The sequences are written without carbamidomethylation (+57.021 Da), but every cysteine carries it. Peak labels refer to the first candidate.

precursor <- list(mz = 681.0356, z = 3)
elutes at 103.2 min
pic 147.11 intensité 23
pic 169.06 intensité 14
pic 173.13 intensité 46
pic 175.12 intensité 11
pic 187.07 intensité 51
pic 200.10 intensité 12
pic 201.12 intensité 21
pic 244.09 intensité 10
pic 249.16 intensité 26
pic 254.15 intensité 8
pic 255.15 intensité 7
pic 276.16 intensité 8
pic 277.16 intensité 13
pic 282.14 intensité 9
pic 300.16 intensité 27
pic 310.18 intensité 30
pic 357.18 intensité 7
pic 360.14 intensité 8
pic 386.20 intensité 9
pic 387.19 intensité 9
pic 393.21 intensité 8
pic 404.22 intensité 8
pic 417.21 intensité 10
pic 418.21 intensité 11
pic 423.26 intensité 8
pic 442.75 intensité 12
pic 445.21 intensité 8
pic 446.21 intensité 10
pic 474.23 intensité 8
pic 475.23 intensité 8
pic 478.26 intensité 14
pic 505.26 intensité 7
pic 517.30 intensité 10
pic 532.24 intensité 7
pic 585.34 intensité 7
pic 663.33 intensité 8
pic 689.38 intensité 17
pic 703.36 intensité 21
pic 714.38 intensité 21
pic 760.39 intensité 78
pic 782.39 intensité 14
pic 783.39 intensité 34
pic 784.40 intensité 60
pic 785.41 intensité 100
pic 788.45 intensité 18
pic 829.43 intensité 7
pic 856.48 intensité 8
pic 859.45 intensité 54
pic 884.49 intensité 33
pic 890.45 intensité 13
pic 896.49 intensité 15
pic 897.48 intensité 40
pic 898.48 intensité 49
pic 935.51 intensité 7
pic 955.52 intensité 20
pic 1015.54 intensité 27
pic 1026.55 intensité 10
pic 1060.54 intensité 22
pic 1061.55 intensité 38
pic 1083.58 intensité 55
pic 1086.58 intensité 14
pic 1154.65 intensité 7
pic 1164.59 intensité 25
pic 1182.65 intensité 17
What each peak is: 147.11 -> y1, 276.16 -> y2, 404.22 -> y3, 517.30 -> y4, 703.36 -> y6, 760.39 -> y7, 859.45 -> y8, 1015.54 -> y10, 1086.58 -> y11, 585.34 -> b5, 714.38 -> b6, 785.41 -> b7, 393.21 -> b7^2+, 884.49 -> b8, 442.75 -> b8^2+, 955.52 -> b9, 478.26 -> b9^2+, 1026.55 -> b10, 1083.58 -> b11, 1182.65 -> b12, 386.20 -> y3-H2O, 387.19 -> y3-NH3, 784.40 -> y16-H2O^2+, 505.26 -> b10-NH3^2+, 689.38 -> b15-H2O^2+, 856.48 -> a8, 1154.65 -> a12, 169.06 -> GE-H2O internal, 173.13 -> LS-CO internal, 187.07 -> GE internal, 200.10 -> AAG internal, 201.12 -> LS internal, 244.09 -> GGE internal, 282.14 -> EAV-H2O internal, 300.16 -> EAV internal, 357.18 -> GGEI internal
Sequences that fit: {"RLSVEEAVAAGVVGGEIQEK": "99%"}
Modified residues: none
Chemical formula: C87H149N25O31
Precursor mass error: -0.1 ppm
Matched intensity: 65%
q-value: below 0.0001
From protein: Epiplakin 1 (Eppk1, A0A8I6AHY5)
Species: Rattus norvegicus
Precursor neutral mass: 2040.085 Da
Order not fixed by the main ion series: R1-E5, G15-E16

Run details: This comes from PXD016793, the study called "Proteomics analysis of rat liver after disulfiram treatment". Species: Rattus norvegicus. Sample conditions: strain: Sprague-Dawley; material: liver; treatment: disulfiram; dose: 100 mg/kg body weight; medium: standard diet; time: 12 weeks. Enzyme used for proteolysis: trypsin. Fragmentation was carried out by HCD, with Q Exactive as the instrument.